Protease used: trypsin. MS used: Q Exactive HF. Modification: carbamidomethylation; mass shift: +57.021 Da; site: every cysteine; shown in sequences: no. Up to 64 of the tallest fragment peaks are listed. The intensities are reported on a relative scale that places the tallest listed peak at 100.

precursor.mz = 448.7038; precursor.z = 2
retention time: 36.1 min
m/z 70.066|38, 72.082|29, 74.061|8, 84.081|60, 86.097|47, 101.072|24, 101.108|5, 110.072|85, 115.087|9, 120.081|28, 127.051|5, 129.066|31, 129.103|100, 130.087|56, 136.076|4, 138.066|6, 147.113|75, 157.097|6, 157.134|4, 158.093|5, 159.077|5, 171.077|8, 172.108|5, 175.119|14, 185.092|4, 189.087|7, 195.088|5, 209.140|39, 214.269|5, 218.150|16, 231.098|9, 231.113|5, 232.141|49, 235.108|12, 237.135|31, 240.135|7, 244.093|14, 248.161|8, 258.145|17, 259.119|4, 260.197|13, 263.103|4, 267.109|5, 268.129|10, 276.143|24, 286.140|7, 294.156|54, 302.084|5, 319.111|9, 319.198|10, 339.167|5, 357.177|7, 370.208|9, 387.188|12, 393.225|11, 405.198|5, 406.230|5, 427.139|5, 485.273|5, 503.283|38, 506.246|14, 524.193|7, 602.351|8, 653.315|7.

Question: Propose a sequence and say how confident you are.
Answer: AGDFTEEK (prob. 0.99)

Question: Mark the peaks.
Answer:
y1-H2O 129.103
y1 147.113
K-NH3 immonium 84.081
y1-NH3 130.087
b2 129.066
F immonium 120.081
a2 101.072
y2-H2O 258.145
b3 244.093
y4 506.246
y3-H2O 387.188
T immonium 74.061
y5 653.315
y3 405.198
K immonium 101.108
Likely co-fragmented peptide: GVHVPSTAK, 2+, precursor 448.25. Ions: b2 157.097, y2 218.150, b3 294.156, y3 319.198, b4 393.225, y4 406.230, y5 503.283, y6 602.351